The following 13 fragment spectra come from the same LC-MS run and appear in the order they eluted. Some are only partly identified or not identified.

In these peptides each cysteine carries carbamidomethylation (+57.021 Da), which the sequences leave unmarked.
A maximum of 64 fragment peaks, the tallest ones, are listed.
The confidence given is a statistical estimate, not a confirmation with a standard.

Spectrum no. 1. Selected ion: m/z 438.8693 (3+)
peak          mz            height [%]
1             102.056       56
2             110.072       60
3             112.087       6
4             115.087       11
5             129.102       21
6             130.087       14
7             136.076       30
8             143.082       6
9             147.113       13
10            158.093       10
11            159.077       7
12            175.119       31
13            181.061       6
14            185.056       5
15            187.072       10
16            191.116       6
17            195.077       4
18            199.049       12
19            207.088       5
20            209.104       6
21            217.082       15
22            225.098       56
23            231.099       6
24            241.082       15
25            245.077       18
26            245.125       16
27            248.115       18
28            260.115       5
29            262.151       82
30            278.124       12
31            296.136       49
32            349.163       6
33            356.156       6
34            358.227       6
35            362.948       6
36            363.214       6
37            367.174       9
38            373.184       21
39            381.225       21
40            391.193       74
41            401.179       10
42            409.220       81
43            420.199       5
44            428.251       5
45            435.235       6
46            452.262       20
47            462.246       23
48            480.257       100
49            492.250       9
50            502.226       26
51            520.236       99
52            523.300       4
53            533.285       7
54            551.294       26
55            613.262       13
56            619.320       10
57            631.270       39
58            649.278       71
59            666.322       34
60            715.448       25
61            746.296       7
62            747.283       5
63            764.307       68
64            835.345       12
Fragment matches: nothing assigned
Ranked matches: unidentified
Measured neutral mass: 1313.586 Da

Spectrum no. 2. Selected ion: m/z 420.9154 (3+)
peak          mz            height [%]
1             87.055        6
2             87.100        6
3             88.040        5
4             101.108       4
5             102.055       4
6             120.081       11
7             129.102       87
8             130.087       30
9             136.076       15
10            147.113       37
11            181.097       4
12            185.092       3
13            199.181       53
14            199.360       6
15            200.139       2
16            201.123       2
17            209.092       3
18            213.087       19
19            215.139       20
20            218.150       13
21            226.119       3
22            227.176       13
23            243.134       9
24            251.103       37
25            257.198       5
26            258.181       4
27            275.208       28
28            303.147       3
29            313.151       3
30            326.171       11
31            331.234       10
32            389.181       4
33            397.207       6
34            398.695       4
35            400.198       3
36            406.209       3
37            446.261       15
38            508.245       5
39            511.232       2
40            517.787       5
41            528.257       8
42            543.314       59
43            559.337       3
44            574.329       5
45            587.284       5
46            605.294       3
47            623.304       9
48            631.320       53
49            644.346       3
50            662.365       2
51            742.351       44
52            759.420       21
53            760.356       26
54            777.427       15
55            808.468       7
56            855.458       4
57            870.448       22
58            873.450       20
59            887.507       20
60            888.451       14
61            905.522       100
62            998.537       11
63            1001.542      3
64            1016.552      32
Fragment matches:
y1 147.113
y2 275.208
y6 808.468
y7 905.522
y8^2 517.787
y9^2 574.329
b2 227.176
y1-H2O 129.102
y1-NH3 130.087
y2-H2O 257.198
y2-NH3 258.181
y7-H2O 887.507
y8-H2O 1016.552
a2 199.181
int. PYRVD 631.320
int. PYRVDK 759.420
D immonium 88.040
K immonium 101.108
E immonium 102.055
Y immonium 136.076
Ranked matches:
  LLEPYRVDKK | high
PTMs: none; Explained intensity: 53%; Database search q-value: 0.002; Measured neutral mass: 1259.724 Da
Likely interfering peptide: DYKPTNPDIAK, charge 3, m/z 421.22; its peaks: y2 218.150, y3 331.234, y4 446.261, y5 543.314, b5 605.294, y8 855.458

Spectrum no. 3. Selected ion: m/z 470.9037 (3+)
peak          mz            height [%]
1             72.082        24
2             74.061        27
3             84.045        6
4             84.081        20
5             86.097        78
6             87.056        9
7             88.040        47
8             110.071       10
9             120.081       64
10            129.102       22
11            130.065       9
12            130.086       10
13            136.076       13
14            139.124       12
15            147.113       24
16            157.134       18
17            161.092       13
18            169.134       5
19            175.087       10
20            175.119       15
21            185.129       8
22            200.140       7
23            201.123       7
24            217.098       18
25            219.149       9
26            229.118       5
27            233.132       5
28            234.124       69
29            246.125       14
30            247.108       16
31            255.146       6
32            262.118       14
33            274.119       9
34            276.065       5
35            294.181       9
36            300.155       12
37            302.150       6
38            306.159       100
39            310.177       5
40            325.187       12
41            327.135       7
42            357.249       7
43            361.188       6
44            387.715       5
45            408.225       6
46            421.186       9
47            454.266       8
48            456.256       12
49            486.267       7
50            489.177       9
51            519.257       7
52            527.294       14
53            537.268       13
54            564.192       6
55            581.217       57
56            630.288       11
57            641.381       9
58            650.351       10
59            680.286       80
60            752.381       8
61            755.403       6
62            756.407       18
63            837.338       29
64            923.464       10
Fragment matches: nothing assigned
Ranked matches: none found
Measured neutral mass: 1409.689 Da

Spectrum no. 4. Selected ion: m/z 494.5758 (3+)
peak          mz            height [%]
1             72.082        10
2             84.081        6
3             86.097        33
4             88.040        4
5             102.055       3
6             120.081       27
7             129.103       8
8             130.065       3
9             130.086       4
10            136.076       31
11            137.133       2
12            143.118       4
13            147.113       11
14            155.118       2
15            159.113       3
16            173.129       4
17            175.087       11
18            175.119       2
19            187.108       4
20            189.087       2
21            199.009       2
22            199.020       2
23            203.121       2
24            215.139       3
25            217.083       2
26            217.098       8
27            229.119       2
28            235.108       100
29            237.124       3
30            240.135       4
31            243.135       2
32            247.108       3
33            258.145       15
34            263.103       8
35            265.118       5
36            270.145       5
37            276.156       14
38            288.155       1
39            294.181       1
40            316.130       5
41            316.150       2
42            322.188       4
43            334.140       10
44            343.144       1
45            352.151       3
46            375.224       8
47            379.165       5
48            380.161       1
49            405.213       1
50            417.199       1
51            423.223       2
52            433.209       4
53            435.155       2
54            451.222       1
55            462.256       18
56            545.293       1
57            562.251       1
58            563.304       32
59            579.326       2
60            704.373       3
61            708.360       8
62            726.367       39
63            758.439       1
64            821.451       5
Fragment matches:
y1 175.119
y2 322.188
y4 579.326
y6 821.451
b2 243.135
a2 215.139
K-NH3 immonium 84.081
L/I immonium 86.097
D immonium 88.040
E immonium 102.055
F immonium 120.081
Ranked matches:
  IESDSELEKEFR | fairly high
PTMs: none; Explained intensity: 17%; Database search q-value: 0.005; Measured neutral mass: 1480.706 Da
Likely interfering peptide: DFYTSVEK, charge 2, m/z 494.74; its peaks: y1 147.113, b2 263.103, y2 276.156, y3 375.224, y4 462.256, y5 563.304, y6 726.367

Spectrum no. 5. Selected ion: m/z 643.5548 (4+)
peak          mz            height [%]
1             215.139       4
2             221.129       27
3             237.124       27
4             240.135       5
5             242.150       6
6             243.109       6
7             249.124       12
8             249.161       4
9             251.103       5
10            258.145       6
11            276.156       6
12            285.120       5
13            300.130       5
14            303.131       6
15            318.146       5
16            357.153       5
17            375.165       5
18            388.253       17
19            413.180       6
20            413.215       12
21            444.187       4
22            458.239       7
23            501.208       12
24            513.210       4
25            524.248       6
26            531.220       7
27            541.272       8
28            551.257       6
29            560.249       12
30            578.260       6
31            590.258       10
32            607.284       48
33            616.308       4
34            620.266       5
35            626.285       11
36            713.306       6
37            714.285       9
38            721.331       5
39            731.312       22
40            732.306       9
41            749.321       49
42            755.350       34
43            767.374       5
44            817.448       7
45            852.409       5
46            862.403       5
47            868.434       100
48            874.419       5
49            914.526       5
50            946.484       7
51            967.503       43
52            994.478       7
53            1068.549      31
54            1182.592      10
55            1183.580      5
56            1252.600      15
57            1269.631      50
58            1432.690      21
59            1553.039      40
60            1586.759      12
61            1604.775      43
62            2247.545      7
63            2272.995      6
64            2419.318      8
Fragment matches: nothing assigned
Ranked matches: no peptide assigned
Measured neutral mass: 2570.190 Da

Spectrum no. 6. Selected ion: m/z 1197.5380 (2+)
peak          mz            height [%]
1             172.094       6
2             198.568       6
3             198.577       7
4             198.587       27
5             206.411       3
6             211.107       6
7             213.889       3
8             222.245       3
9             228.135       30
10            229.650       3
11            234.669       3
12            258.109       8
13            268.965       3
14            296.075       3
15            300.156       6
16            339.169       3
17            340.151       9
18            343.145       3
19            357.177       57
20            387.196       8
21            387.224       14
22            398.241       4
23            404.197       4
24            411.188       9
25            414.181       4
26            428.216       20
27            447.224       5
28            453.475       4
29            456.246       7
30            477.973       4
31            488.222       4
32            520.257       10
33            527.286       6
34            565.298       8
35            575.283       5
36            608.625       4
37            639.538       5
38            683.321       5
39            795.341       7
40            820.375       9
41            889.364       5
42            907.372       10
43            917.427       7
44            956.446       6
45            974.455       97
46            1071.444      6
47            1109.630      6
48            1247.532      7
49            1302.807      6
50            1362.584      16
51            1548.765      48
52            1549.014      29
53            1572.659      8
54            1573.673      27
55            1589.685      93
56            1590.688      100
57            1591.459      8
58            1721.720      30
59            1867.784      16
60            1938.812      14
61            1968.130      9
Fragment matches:
y5 520.257
y6 683.321
y7 820.375
y8 917.427
y9 974.455
y12 1247.532
y15 1589.685
y15^2 795.341
y17 1867.784
y18 1938.812
b2 228.135
b3 357.177
b4 456.246
b5 527.286
y15-NH3 1572.659
b2-NH3 211.107
b3-H2O 339.169
b3-NH3 340.151
int. QE 258.109
int. EVA 300.156
int. PMN 343.145
int. PMNA 414.181
int. QEVA 428.216
int. EVAF 447.224
y15 13C 1590.688
Ranked matches:
  VQEVAFMPMNASDGPHYGANMK | high
PTMs: none; Explained intensity: 61%; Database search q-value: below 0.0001; Measured neutral mass: 2393.061 Da

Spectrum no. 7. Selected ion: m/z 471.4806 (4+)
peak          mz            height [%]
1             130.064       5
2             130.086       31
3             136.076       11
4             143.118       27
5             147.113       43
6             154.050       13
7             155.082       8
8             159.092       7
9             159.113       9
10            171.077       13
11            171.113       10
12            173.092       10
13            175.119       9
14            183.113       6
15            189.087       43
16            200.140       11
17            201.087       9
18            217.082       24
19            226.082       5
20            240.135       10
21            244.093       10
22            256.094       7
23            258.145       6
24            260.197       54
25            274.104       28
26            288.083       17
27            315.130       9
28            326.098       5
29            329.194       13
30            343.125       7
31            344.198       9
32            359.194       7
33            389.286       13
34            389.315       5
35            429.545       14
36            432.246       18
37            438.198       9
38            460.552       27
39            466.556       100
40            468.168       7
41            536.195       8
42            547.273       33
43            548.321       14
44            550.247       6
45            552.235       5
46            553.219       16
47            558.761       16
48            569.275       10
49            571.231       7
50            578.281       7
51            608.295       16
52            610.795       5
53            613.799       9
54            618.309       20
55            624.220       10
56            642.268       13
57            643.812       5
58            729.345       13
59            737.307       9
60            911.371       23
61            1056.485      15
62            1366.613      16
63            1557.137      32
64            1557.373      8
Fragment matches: nothing assigned
Ranked matches: not identified
Measured neutral mass: 1881.893 Da

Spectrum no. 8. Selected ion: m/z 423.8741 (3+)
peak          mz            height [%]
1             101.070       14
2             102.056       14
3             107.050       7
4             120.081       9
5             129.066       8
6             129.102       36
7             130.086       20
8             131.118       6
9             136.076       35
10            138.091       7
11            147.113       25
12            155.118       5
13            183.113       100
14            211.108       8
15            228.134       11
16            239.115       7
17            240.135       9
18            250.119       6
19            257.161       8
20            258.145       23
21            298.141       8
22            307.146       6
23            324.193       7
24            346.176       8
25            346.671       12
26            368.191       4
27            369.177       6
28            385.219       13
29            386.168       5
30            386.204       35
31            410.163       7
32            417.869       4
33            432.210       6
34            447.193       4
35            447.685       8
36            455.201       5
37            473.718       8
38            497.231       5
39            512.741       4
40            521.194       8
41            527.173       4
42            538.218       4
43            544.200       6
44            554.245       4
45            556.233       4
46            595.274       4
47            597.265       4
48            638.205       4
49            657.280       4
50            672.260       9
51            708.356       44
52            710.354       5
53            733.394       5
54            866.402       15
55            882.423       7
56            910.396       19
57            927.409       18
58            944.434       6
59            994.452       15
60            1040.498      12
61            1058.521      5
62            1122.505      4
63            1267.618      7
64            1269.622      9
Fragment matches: nothing assigned
Ranked matches: unknown
Measured neutral mass: 1268.600 Da

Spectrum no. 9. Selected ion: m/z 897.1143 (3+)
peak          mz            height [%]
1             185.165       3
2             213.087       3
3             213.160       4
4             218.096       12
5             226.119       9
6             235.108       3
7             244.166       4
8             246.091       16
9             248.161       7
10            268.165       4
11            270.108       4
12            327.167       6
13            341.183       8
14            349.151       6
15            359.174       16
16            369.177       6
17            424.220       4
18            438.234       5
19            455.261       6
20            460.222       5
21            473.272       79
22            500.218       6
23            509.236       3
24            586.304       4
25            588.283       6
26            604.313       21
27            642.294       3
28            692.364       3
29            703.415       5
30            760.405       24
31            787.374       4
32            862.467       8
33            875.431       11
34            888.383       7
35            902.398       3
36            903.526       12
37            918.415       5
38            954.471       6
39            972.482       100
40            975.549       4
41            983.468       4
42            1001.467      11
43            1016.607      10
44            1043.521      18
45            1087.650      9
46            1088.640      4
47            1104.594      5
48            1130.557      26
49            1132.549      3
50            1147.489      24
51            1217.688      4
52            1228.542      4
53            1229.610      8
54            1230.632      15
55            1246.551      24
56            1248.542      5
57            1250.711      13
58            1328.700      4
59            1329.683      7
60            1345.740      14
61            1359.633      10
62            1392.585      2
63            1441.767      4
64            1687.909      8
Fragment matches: nothing assigned
Ranked matches: no peptide assigned
Measured neutral mass: 2688.321 Da
A peptide near this m/z would explain some peaks: NMITGAAQMDGGVLVVSAPDGVMPQTK, charge 3, m/z 896.45; its peaks: b2 246.091, y2 248.161, b3 359.174, b4 460.222, y4 473.272, b6 588.283, y5 604.313, y7 760.405, b8 787.374, y8 875.431, b9 918.415, y9 972.482, y10 1043.521, y11 1130.557, b12 1147.489, b13 1246.551, b14 1359.633, y14 1441.767

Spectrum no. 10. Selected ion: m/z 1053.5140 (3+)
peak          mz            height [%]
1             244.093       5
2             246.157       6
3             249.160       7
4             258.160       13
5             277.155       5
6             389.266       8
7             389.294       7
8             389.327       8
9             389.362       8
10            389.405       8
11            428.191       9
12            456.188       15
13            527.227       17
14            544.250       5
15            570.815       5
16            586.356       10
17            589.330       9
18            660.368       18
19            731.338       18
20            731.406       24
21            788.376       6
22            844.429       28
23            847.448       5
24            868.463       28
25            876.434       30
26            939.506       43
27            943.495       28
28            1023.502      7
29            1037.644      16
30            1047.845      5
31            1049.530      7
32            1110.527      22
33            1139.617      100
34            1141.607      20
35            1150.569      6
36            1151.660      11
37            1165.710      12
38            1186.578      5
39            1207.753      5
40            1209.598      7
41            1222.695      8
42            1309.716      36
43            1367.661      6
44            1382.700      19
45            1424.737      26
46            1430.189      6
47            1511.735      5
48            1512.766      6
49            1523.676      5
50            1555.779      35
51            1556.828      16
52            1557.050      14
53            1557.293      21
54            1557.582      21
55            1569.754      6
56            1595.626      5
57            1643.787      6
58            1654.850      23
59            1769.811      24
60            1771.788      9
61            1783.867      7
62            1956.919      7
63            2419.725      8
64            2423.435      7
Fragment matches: nothing assigned
Ranked matches: unidentified
Measured neutral mass: 3157.520 Da
A peptide near this m/z would explain some peaks: QTGWAMLASNSVQEVMDSAVIAHAATLEAR, charge 3, m/z 1053.19; its peaks: y2 246.157, b5 544.250, y5 589.330, y6 660.368, y7 731.406, b7 788.376, y8 868.463, y9 939.506, y11 1151.660, y12 1222.695, y13 1309.716, y16 1654.850

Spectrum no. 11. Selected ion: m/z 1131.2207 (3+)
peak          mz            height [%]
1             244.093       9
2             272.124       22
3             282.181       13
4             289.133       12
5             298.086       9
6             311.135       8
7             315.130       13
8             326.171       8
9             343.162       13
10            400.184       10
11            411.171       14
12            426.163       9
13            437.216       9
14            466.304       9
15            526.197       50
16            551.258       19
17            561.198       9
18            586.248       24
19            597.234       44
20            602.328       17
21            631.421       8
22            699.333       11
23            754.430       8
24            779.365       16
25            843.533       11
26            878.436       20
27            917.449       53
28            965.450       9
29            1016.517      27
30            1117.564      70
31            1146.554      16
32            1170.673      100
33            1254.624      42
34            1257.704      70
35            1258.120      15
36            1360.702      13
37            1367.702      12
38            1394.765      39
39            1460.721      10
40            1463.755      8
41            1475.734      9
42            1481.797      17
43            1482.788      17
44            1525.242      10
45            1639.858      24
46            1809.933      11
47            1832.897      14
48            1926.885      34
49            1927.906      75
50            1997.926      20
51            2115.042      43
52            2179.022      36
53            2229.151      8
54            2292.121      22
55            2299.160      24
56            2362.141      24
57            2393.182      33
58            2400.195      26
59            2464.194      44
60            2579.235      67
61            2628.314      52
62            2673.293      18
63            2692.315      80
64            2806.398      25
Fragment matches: nothing assigned
Ranked matches: no confident match
Measured neutral mass: 3390.640 Da

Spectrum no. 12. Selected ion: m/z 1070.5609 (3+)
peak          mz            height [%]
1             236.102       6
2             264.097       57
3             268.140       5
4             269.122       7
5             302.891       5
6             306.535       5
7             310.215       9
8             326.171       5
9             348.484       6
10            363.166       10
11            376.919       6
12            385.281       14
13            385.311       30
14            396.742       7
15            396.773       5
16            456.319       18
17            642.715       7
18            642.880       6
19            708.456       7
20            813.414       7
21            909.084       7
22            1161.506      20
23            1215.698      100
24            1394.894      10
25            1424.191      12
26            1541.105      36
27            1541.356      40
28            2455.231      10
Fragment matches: nothing assigned
Ranked matches: unidentified
Measured neutral mass: 3208.661 Da

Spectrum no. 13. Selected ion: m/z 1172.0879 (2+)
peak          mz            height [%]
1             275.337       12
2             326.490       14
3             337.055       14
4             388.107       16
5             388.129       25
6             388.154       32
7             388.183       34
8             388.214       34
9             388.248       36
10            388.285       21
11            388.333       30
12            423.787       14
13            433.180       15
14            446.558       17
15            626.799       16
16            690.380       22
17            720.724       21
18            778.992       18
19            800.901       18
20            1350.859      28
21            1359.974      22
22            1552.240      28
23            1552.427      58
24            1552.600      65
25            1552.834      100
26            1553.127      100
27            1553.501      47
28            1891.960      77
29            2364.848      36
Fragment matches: nothing assigned
Ranked matches: unidentified
Measured neutral mass: 2342.161 Da

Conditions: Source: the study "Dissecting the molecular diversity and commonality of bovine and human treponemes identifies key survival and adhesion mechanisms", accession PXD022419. Sample details: organism: Treponema phagedenis; material: cell pellet. The enzyme used for digestion was trypsin. Instrument = Q Exactive.